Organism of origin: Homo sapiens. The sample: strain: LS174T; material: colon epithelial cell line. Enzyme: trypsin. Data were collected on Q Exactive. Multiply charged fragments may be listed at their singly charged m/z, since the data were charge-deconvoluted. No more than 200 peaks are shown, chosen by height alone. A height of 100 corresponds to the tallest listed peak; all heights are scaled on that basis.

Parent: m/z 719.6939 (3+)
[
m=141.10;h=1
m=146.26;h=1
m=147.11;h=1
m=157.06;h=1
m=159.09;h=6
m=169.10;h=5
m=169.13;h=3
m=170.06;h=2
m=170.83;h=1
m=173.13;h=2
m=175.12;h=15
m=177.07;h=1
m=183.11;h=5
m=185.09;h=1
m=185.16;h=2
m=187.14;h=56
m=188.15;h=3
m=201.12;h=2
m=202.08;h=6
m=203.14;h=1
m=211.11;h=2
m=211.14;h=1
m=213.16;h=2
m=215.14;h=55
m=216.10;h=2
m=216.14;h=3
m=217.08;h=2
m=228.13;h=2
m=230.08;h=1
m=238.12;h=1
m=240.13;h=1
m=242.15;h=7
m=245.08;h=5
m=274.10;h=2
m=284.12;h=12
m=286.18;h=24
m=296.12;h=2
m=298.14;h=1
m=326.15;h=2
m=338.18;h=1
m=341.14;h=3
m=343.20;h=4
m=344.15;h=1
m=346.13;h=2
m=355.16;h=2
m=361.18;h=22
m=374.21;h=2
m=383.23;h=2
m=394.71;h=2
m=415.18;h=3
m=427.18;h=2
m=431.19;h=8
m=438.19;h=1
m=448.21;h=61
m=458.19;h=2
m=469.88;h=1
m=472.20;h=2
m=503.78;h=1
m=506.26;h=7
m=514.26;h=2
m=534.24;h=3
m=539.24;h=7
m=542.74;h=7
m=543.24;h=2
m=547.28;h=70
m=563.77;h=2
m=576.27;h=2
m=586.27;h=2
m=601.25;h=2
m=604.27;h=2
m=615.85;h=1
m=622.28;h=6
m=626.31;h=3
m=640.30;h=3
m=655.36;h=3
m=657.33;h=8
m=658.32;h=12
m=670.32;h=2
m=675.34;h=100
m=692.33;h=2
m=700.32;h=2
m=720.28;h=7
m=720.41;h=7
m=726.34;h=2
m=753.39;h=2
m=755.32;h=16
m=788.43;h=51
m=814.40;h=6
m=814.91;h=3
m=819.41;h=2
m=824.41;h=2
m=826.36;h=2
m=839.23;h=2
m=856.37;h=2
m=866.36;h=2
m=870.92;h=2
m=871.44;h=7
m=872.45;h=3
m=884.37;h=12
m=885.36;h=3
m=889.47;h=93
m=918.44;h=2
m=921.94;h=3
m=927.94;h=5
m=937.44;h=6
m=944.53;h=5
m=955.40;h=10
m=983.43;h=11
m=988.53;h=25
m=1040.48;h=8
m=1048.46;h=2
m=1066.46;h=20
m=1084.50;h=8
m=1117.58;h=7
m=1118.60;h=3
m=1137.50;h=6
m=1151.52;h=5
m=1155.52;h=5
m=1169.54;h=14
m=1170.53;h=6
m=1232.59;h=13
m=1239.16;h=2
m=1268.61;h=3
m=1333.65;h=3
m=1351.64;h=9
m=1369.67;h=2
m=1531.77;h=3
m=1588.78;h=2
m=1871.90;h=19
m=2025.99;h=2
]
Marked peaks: 175.12 [y1]; 361.18 [y3]; 448.21 [y4]; 547.28 [y5]; 675.34 [y6]; 338.18 [y6^2+]; 788.43 [y7]; 394.71 [y7^2+]; 889.47 [y8]; 988.53 [y9]; 1117.58 [y10]; 1232.59 [y11]; 1333.65 [y12]; 1531.77 [y14]; 1588.78 [y15]; 1871.90 [y18]; 215.14 [b2]; 286.18 [b3]; 383.23 [b4]; 626.31 [b7]; 824.41 [b9]; 1040.48 [b11]; 1169.54 [b12]; 1268.61 [b13]; 344.15 [y3-17]; 431.19 [y4-17]; 216.10 [y4-17^2+]; 657.33 [y6-18]; 658.32 [y6-17]; 872.45 [y8-17]; 927.94 [y18-17^2+]; 1151.52 [b12-18]; 1351.64 [b14-18]; 187.14 [a2]; 141.10 [internal AP-28]; 169.10 [internal AP]; 173.13 [internal VT-28]; 183.11 [internal VT-18]; 201.12 [internal VT]; 217.08 [internal TD]; 228.13 [internal QV]; 242.15 [internal LQ]; 245.08 [internal DE]; 274.10 [internal SGE]; 284.12 [internal PAD]; 341.14 [internal PADG]; 343.20 [internal TLQ]; 346.13 [internal TDE]; 355.16 [internal APAD]; 415.18 [internal PTTD]; 438.19 [internal PADGP]; 539.24 [internal PADGPT]; 188.15 [a2 M+1]; 216.14 [b2 M+1]
Candidate sequences:
1) TLAPADGPTTDEVTLQVSGER 99%
Mods: none
Protein's organism: Homo sapiens
Peptide ends: one end was not made by the enzyme
Order not fixed by the main ion series: T1-L2, A5-D6, P8-T9, G19-E20